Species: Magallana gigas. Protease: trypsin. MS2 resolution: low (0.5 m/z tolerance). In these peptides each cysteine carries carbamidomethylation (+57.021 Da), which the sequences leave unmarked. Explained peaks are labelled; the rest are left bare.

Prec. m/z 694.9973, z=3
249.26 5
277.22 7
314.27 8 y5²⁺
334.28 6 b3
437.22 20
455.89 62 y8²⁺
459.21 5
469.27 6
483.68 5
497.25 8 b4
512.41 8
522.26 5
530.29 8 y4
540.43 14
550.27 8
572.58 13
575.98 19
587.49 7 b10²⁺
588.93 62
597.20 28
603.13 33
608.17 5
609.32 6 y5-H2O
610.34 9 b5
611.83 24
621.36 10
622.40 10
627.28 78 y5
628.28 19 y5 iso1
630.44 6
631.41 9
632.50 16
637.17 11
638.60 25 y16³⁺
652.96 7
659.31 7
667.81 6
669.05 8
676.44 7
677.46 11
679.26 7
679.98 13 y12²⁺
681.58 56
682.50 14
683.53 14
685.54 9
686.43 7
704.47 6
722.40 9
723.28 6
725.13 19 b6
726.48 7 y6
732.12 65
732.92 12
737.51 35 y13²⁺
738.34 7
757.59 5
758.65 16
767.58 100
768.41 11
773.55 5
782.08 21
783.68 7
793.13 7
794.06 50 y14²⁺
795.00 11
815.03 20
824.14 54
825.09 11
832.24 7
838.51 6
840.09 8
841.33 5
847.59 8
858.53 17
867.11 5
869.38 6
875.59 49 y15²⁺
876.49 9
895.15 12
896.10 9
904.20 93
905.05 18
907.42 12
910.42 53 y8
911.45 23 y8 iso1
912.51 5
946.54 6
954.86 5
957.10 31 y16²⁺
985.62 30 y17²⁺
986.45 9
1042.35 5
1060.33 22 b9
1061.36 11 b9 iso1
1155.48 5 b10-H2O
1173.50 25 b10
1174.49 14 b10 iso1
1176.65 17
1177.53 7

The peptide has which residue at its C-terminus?
Arginine, symbol R.

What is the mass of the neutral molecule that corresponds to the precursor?
From (m/z − 1.00728) × 3 we get 2081.970 Da.

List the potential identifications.
IGYYLDDGYIPSVPSMHR [strong, 85%]; alternatively something else [very weak, 15%]